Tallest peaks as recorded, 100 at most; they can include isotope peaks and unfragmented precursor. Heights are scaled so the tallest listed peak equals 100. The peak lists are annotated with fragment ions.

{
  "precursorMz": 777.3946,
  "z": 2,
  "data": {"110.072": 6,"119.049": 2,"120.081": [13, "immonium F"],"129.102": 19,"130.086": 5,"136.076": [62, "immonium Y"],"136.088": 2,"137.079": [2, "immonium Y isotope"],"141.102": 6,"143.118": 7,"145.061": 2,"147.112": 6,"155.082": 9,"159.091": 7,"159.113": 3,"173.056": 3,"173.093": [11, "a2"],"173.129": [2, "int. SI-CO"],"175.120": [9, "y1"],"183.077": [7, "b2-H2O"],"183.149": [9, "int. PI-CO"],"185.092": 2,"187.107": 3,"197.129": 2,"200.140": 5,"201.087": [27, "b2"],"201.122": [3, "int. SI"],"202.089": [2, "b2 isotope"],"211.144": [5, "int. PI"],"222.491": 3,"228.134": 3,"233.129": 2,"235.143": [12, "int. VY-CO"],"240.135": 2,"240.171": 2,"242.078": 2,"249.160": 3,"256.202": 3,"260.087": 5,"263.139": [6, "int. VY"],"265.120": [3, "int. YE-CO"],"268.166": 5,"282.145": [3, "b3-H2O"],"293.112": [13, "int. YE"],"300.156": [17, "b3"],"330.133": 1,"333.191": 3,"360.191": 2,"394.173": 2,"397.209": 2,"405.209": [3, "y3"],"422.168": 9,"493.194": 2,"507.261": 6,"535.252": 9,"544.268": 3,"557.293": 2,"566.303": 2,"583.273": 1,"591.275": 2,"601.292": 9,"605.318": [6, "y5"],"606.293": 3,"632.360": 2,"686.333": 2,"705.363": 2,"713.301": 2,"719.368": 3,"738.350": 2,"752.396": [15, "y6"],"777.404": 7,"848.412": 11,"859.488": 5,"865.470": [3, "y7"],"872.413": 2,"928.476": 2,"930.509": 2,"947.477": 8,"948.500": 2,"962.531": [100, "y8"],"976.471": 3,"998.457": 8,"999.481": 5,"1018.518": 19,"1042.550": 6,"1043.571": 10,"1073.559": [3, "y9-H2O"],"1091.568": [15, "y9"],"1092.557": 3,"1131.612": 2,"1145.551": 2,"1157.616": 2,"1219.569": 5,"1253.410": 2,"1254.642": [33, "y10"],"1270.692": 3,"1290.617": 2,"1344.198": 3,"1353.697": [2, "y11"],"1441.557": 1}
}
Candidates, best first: {"EAVYEPIFSITER": "99%"}
Mods: none
Monoisotopic mass: 1552.7773 Da
Precursor mass error: -1.7 ppm
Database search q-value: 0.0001
From protein: NADPH--cytochrome P450 reductase (cprA, A0A2J8E589)
Position in protein: 230-242
Protein's organism: Verticillium dahliae
Neutral mass: 1552.775 Da
Order not shown by the fragments: E1-A2, S9-I10, T11-E12

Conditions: Material from Verticillium dahliae JR2 was analysed. Experimental condition: strain: JR2; material: mycelium; medium: potato dextrose medium; time: 72 h growth; extract: GFP-Trap affinity pull-down. Proteins were subjected to digestion with trypsin. MS/MS acquired on Q Exactive HF. Peaks come from MaxQuant's processed lists, in which most multiply charged fragments are given as 1+.